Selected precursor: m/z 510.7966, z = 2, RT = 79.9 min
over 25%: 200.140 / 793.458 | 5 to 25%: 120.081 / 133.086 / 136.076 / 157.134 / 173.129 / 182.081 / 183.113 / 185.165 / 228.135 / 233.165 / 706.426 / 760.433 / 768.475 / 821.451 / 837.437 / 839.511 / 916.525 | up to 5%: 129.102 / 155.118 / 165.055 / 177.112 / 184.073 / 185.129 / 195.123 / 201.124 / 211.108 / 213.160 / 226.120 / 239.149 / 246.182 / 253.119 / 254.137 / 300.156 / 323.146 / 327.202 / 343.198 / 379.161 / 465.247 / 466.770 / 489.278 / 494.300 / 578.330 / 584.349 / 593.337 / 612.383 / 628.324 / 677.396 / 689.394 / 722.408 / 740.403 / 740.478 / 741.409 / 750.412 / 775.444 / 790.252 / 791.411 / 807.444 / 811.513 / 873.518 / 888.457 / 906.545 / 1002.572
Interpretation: NLSIRIAAY
Chance of being right: 99%
Modifications: none
Calculated monoisotopic mass: 1019.5764 Da
Precursor error: +2.2 ppm
Matched intensity: 56%
Bond coverage: 7 of 8
Source protein: X-ray repair cross-complementing protein 5 (XRCC5, P13010)
Protein's organism: Homo sapiens
Order taken from the database: I6-A7
Identified fragments:
immonium Y: 136.076
int. LS-CO: 173.129
y1: 182.081
int. LS-H2O: 183.113
a2: 200.140
int. LS: 201.124
b2-NH3: 211.108
b2: 228.135
y2: 253.119
b5: 584.349
y5: 593.337
y6-NH3: 689.394
y6: 706.426
a7: 740.478
b7: 768.475
y7-H2O: 775.444
y7: 793.458
a8: 811.513
b8: 839.511
y8: 906.545
Likely interfering peptide: ALDEVFTKV, charge 2, m/z 511.28; its peaks: b2 185.129, y2 246.182, b3 300.156, y4 494.300, y6 722.408, y7 837.437

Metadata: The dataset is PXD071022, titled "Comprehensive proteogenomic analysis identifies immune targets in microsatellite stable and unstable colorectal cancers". The sample comes from Homo sapiens. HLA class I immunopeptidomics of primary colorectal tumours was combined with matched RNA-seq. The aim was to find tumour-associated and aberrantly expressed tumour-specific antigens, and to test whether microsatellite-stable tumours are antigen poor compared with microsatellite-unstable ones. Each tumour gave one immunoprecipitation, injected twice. Recorded for this sample: material: primary tumor tissue (colon); clinical group: colorectal signet ring cell carcinoma; extract: HLA class I peptides (W6/32 immunoprecipitation). There was no protease digestion in this experiment. These spectra were measured on Orbitrap Ascend.